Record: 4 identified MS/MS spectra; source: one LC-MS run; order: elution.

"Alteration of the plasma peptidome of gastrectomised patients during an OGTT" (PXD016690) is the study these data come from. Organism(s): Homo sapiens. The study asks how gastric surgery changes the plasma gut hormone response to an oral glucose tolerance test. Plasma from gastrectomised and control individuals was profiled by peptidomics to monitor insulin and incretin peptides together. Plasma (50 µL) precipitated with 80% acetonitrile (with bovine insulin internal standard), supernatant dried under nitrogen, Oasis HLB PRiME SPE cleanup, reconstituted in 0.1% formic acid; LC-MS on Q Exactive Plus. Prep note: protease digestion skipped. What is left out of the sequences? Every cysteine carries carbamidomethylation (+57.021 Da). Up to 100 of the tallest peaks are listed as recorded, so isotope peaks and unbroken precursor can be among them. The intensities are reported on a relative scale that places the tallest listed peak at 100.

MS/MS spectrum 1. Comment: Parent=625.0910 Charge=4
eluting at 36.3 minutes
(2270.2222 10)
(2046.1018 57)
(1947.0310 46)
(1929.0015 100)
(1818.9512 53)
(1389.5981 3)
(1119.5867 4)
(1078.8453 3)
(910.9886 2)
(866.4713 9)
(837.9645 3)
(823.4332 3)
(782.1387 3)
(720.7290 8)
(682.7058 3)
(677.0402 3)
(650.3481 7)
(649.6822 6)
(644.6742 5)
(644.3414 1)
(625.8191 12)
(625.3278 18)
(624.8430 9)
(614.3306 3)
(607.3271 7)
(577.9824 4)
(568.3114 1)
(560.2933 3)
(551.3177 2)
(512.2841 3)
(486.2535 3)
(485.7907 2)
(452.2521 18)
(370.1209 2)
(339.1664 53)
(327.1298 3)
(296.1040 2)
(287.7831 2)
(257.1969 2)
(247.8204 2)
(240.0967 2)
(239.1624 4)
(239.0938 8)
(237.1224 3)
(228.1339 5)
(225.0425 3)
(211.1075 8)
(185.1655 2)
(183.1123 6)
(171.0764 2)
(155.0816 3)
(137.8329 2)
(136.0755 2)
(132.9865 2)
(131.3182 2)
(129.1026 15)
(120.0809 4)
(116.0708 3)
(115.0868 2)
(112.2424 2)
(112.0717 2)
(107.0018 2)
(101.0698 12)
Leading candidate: [Gln->pyro-Glu]-QVQLVQSGAEVKKPGSSVKVSCKA (good, 90%)
Explained peaks: 1119.59 y11+ | 560.29 y11++ | 837.96 y16++ | 866.47 y17++ | 577.98 y17+++ | 1947.03 y19+ | 649.68 y19+++ | 2046.10 y20+ | 682.71 y20+++ | 211.11 b2+ | 339.17 b3+ | 452.25 b4+ | 551.32 b5+ | 823.43 b8+ | 2270.22 y22-NH3+ | 183.11 a2+ | 155.08 int PG | 228.13 int VQ | 257.20 int KK | 101.07 imm. Q

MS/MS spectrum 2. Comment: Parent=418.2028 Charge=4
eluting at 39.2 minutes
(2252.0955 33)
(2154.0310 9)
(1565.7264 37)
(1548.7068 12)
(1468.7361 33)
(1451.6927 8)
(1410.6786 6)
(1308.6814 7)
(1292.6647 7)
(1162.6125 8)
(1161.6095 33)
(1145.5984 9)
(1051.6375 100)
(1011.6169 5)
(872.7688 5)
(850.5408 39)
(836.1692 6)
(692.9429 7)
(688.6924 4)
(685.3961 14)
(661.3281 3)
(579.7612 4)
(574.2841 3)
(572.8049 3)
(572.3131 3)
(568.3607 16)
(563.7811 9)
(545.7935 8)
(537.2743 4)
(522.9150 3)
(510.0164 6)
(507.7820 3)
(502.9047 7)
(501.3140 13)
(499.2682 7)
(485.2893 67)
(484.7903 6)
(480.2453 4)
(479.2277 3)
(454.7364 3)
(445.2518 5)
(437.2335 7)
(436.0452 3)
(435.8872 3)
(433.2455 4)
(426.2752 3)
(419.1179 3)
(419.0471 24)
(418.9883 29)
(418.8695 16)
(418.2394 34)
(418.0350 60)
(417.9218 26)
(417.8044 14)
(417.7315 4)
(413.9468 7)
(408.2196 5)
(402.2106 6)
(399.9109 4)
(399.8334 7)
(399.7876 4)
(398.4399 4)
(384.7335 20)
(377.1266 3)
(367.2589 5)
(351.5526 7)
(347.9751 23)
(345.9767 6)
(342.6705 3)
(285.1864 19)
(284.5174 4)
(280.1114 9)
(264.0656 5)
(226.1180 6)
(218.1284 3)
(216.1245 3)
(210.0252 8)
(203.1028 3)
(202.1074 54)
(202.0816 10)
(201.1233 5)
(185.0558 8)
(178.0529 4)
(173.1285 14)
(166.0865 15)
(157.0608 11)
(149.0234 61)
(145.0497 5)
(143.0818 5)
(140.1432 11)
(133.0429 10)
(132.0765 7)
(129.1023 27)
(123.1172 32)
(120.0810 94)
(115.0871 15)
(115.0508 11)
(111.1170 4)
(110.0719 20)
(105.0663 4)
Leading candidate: SNCFAIRHFENKF (firm, 99%)
Explained peaks: 166.09 y1+ | 408.22 y3+ | 537.27 y4+ | 342.67 y5++ | 545.79 y8++ | 1161.61 y9+ | 1308.68 y10+ | 1468.74 y11+ | 202.08 b2+ | 480.25 y7-H2O++ | 572.31 y9-H2O++ | 572.80 y9-NH3++ | 1451.69 y11-NH3+ | 1565.73 y12-NH3+ | 185.06 b2-NH3+ | 413.95 parent-NH3++++ | 110.07 imm. H | 120.08 imm. F | 133.04 imm. C(cam) | 1162.61 y9+ isotope

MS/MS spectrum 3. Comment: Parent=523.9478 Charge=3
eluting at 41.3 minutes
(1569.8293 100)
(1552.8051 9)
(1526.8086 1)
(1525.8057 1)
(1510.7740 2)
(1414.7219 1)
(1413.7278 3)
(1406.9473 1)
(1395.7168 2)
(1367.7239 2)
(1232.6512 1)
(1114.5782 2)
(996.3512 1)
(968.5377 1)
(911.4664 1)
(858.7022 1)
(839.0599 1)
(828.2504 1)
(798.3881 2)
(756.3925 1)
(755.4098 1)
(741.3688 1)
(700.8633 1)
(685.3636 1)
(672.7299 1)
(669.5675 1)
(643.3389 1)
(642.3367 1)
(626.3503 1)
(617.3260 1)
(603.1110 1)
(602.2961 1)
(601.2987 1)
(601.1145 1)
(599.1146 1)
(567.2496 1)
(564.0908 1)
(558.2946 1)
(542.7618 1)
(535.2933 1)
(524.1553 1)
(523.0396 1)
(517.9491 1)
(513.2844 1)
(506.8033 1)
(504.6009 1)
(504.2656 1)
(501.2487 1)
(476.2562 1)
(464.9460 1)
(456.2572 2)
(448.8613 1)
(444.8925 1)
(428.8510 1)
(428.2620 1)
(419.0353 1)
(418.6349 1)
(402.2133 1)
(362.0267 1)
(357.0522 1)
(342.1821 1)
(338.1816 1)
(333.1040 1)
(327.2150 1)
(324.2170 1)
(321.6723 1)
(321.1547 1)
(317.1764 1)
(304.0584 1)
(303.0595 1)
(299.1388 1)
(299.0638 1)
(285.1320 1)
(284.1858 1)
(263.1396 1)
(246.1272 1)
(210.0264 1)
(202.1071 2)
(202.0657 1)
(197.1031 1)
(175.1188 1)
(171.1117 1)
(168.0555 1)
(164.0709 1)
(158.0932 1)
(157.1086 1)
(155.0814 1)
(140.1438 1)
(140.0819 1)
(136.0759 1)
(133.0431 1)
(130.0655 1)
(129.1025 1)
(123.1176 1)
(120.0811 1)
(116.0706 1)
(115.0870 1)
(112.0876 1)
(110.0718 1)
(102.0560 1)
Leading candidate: RGLEWLGRTYYR (good, 90%)
Explained peaks: 175.12 y1+ | 338.18 y2+ | 501.25 y3+ | 602.30 y4+ | 1114.58 y8+ | 1413.73 y11+ | 327.22 b3+ | 456.26 b4+ | 642.34 b5+ | 321.67 b5++ | 968.54 b8+ | 535.29 b9++ | 1232.65 b10+ | 1395.72 b11+ | 157.11 y1-H2O+ | 158.09 y1-NH3+ | 321.15 y2-NH3+ | 741.37 y5-NH3+ | 798.39 y6-NH3+ | 911.47 y7-NH3+ | 197.10 b2-NH3+ | 428.26 a4+ | 1367.72 a11+ | 517.95 parent-H2O+++ | 1569.83 parent+ | 102.06 imm. E | 112.09 imm. R-NH3 | 136.08 imm. Y | 643.34 b5+ isotope | 1414.72 y11+ isotope

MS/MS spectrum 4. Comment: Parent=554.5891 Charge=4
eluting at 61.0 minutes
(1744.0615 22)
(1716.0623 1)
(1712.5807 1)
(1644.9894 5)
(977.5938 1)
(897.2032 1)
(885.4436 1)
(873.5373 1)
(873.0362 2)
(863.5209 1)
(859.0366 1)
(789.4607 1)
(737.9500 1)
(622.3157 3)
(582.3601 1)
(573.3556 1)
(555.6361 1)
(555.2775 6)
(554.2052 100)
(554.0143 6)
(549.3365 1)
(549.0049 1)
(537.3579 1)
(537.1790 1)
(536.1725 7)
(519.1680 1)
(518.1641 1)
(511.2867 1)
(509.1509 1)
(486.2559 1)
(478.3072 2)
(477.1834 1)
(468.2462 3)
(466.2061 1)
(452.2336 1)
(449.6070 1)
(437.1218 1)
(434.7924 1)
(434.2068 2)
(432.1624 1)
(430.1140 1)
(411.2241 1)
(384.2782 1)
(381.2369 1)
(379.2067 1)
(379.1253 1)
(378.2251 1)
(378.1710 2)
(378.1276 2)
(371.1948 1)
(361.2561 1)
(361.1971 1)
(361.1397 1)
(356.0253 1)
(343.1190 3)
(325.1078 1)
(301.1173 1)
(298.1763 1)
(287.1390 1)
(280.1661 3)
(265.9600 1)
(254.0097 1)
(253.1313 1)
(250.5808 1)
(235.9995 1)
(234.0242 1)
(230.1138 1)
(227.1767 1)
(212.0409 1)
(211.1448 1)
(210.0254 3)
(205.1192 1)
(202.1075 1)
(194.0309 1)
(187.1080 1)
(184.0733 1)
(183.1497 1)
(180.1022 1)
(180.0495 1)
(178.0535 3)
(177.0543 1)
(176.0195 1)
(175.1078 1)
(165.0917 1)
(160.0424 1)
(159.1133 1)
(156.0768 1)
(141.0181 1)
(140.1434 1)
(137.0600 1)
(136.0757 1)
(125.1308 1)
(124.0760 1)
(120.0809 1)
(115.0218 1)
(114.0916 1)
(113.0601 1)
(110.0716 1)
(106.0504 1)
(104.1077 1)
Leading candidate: KPRLLLFSPSVVHLGVPLSVG (good, 90%)
Explained peaks: 175.11 y2+ | 977.59 y10+ | 361.26 b6++ | 434.79 b7++ | 478.31 b8++ | 737.95 b13++ | 1644.99 b15+ | 549.00 b15+++ | 1744.06 b16+ | 863.52 b16-H2O++ | 1716.06 a16+ | 280.17 int PLS-H2O | 298.18 int PLS | 371.19 int SPSV | 110.07 imm. H | 120.08 imm. F | 549.34 b15+++ isotope